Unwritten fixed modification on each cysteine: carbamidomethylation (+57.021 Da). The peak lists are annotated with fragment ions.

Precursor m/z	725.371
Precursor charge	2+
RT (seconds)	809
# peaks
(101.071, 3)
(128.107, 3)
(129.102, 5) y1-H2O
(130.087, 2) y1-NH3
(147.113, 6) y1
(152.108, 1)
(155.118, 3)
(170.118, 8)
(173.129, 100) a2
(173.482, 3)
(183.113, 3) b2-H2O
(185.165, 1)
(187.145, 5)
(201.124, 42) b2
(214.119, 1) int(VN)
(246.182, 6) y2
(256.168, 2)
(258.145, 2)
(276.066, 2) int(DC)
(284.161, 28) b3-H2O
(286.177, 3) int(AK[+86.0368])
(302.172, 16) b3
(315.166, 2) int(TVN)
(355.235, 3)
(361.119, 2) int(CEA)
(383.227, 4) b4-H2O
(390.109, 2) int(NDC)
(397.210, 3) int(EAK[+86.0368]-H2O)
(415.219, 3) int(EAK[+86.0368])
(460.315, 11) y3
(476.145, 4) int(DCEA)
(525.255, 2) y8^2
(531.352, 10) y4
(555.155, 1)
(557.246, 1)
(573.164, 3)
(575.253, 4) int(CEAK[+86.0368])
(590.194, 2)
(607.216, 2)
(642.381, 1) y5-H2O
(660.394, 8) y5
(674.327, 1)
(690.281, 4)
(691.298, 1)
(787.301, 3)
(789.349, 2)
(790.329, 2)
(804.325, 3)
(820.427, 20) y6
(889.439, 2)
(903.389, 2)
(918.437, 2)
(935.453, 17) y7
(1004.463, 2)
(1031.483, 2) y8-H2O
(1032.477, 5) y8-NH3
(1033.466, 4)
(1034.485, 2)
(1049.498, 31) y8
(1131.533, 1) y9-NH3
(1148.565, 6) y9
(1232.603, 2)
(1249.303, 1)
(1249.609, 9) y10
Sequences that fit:
- TVTVNDCEAK[+86.0368]VK, probability 90%
Mods: hydroxyisobutyrylation on K10 | Elemental formula: C60H104N16O23S | Cleavages seen: 10 of 11 | From protein: Sodium- and chloride-dependent GABA transporter 3 (Slc6a11, P31650) | Taxon: Mus musculus | Precursor neutral mass: 1448.727 Da | Order not fixed by the main ion series: T1-V2

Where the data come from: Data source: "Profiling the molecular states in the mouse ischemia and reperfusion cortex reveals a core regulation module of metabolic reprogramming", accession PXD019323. The sample was taken from Mus musculus. Proteolysis: trypsin. Instrument used: Q Exactive Plus. Fragmentation used: HCD.